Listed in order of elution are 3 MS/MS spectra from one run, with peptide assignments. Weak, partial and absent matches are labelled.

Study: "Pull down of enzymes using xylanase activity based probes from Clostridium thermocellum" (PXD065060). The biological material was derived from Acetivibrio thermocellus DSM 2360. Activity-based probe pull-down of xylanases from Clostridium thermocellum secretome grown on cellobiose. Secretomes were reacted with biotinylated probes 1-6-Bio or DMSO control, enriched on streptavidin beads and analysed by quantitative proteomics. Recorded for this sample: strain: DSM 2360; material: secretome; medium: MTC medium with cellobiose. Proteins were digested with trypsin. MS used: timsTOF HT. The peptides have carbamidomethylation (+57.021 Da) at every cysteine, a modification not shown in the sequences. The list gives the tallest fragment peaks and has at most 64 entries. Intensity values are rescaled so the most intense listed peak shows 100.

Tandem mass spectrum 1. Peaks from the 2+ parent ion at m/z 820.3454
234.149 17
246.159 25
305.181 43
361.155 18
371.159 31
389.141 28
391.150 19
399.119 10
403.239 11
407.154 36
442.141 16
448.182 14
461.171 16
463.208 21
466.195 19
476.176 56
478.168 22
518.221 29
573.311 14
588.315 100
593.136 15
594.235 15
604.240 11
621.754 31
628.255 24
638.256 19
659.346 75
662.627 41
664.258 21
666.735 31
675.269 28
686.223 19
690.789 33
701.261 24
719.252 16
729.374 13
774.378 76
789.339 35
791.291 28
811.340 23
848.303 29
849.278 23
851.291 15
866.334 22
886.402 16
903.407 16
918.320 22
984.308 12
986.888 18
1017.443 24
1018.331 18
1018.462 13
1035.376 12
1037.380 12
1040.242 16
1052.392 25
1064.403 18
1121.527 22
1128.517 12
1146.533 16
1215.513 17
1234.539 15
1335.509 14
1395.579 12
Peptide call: ENYSQDEN[Deamidated]APWASK
Match confidence: confident, 99%
Could also be: none in contention
Protein's organism: Acetivibrio thermocellus
Peak labels: 234.15 (y2) | 305.18 (y3) | 389.14 (b3-18) | 407.15 (b3) | 476.18 (b4-18) | 588.32 (y5) | 604.24 (b5-18) | 659.35 (y6) | 719.25 (b6-18) | 774.38 (y7) | 811.34 (precursor-18^2) | 848.30 (b7-18) | 849.28 (b7-17) | 886.40 (y8-17) | 903.41 (y8) | 1018.46 (y9) | 1052.39 (b9) | 1128.52 (y10-18) | 1215.51 (y11-18) | 1335.51 (b11)

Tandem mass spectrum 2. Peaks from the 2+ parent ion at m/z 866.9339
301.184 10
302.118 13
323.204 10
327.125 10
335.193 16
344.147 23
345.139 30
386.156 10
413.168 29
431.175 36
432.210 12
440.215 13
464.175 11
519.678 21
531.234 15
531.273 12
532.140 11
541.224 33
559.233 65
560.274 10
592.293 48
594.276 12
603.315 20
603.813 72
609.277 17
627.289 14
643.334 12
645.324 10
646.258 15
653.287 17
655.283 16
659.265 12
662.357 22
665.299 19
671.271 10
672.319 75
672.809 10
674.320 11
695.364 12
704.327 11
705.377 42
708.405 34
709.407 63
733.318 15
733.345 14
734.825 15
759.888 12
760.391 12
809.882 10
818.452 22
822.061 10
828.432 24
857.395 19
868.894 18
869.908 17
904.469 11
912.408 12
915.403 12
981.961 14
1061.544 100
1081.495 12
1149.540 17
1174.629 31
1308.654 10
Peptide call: DVESQIN[Deamidated]QILQETSK
Match confidence: likely, 70%
Could also be: DVESQINQ[Deamidated]ILQETSK [unlikely, 30%]
Positional isomers that this scan does not fully resolve.
Protein's organism: Acetivibrio thermocellus
Peak labels for the first candidate: 335.19 (y3) | 344.15 (b3) | 345.14 (ESQ internal) | 413.17 (b4-18) | 431.18 (b4) | 531.27 (y9^2) | 541.22 (b5-18) | 559.23 (b5) | 592.29 (y5) | 643.33 (y11-17^2) | 655.28 (b6-17) | 672.32 (b6) | 695.36 (y12^2) | 705.38 (y6) | 759.89 (y13^2) | 760.39 (y13^2 13C) | 818.45 (y7) | 915.40 (b8) | 1061.54 (y9) | 1174.63 (y10)

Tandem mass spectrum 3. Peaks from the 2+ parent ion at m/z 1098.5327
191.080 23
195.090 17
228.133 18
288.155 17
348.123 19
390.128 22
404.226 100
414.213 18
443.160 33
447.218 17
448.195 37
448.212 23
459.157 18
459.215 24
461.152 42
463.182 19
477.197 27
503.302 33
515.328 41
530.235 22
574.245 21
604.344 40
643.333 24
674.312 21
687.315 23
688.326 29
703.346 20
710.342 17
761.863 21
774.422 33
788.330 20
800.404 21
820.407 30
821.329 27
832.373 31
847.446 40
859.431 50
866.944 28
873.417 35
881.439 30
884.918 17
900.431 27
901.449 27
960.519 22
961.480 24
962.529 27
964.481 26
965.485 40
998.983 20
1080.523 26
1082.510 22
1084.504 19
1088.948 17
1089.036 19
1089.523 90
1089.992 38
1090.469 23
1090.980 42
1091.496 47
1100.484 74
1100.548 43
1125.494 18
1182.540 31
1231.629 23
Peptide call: DDTEILLTIGSQEAYVN[Deamidated]GEK
Match confidence: unlikely, 35%
Could also be: none in contention
Peak labels: 448.21 (y4) | 461.15 (b4) | 574.25 (b5) | 687.32 (b6) | 710.34 (y6) | 800.40 (b7) | 901.45 (b8) | 1089.52 (precursor-18^2) | 1125.49 (y10) | 1182.54 (y11)